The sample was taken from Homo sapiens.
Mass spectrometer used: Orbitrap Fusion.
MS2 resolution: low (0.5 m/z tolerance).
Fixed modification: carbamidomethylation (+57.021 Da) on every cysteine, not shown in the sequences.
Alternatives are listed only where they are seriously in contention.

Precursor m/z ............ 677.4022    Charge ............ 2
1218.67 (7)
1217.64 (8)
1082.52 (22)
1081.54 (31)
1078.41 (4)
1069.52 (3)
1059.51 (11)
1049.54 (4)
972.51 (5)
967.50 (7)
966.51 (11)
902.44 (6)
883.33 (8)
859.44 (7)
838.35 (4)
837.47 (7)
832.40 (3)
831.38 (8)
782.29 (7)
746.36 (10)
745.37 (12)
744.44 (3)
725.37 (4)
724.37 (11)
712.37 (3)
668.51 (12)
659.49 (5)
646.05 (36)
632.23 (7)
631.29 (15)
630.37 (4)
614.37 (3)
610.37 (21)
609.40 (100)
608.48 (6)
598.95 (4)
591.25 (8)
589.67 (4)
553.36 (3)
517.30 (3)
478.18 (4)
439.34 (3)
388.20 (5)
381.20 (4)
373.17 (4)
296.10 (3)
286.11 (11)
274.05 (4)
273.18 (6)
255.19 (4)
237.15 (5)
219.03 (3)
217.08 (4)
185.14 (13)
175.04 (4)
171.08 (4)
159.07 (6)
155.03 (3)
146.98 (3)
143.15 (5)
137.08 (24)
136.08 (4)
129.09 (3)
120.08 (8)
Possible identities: {"K(+8)K(+8)DELDPLLTR(+10)": "almost certain, 99%"}
Elemental formula: C40[13C]18H102N8[15N]8O19
Error: +1.8 ppm
Cleavages seen: 8 of 10
From protein: Pre-mRNA-splicing factor CWC22 homolog (CWC22, Q9HCG8)
Position in protein: 118-128
Species: Homo sapiens
Order taken from the database: P7-L9
Peak annotations:
1218.67 (7) y10 iso1
1217.64 (8) y10
1082.52 (22) y9 iso1
1081.54 (31) y9
1078.41 (4) unknown
1069.52 (3) unknown
1059.51 (11) unknown
1049.54 (4) unknown
972.51 (5) unknown
967.50 (7) y8 iso1
966.51 (11) y8
902.44 (6) unknown
883.33 (8) unknown
859.44 (7) unknown
838.35 (4) y7 iso1
837.47 (7) y7
832.40 (3) unknown
831.38 (8) unknown
782.29 (7) unknown
746.36 (10) unknown
745.37 (12) b6
744.44 (3) unknown
725.37 (4) y6 iso1
724.37 (11) y6
712.37 (3) unknown
668.51 (12) parent-H2O++
659.49 (5) unknown
646.05 (36) unknown
632.23 (7) unknown
631.29 (15) unknown
630.37 (4) b5
614.37 (3) unknown
610.37 (21) y5 iso1
609.40 (100) y5
608.48 (6) unknown
598.95 (4) unknown
591.25 (8) unknown
589.67 (4) unknown
553.36 (3) unknown
517.30 (3) b4
478.18 (4) unknown
439.34 (3) unknown
388.20 (5) b3
381.20 (4) y3-H2O
373.17 (4) unknown
296.10 (3) unknown
286.11 (11) y2
274.05 (4) unknown
273.18 (6) b2
255.19 (4) b2-H2O
237.15 (5) unknown
219.03 (3) unknown
217.08 (4) unknown
185.14 (13) y1
175.04 (4) unknown
171.08 (4) unknown
159.07 (6) unknown
155.03 (3) unknown
146.98 (3) unknown
143.15 (5) unknown
137.08 (24) unknown
136.08 (4) unknown
129.09 (3) unknown
120.08 (8) unknown